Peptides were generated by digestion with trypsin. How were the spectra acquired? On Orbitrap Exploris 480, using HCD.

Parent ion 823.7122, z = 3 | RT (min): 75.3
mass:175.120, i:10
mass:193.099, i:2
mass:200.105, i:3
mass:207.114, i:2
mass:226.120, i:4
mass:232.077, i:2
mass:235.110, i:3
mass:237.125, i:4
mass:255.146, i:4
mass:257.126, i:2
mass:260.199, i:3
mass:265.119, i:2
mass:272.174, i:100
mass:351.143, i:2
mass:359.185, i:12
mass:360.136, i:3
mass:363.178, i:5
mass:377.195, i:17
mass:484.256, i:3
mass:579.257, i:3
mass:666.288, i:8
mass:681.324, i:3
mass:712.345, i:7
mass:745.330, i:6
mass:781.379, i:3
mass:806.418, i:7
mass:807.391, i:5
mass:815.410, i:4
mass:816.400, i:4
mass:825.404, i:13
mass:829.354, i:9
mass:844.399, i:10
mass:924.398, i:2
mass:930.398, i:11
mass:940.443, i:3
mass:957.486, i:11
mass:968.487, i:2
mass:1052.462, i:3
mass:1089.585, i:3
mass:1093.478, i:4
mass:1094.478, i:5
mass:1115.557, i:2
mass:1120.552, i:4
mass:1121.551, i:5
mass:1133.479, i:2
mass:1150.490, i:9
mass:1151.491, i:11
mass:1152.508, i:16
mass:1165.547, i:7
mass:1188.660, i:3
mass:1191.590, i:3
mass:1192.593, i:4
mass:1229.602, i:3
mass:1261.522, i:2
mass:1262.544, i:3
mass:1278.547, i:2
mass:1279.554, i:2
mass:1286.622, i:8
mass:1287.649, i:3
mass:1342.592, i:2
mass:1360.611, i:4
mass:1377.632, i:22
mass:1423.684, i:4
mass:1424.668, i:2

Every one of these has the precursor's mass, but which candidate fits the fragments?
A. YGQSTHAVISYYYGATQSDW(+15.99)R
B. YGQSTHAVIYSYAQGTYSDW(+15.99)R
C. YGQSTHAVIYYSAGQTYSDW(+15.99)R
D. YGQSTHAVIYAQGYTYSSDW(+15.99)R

D, YGQSTHAVIYAQGYTYSSDW(+15.99)R. Series b and y, matched ions: 7 for A, 8 for B, 7 for C and 13 for D.

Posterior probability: 90%
Peak labels: [(175.120, "y1"), (193.099, "a2"), (257.126, "internal AQG"), (359.185, "y2-H2O"), (377.195, "y2"), (579.257, "y4"), (666.288, "y5"), (745.330, "b7"), (816.400, "a8"), (829.354, "y6"), (844.399, "b8"), (930.398, "y7"), (957.486, "b9"), (1120.552, "b10"), (1121.551, "b10 13C"), (1150.490, "y9"), (1151.491, "y9 13C"), (1191.590, "b11"), (1192.593, "b11 13C"), (1261.522, "y10-NH3"), (1278.547, "y10"), (1279.554, "y10 13C")]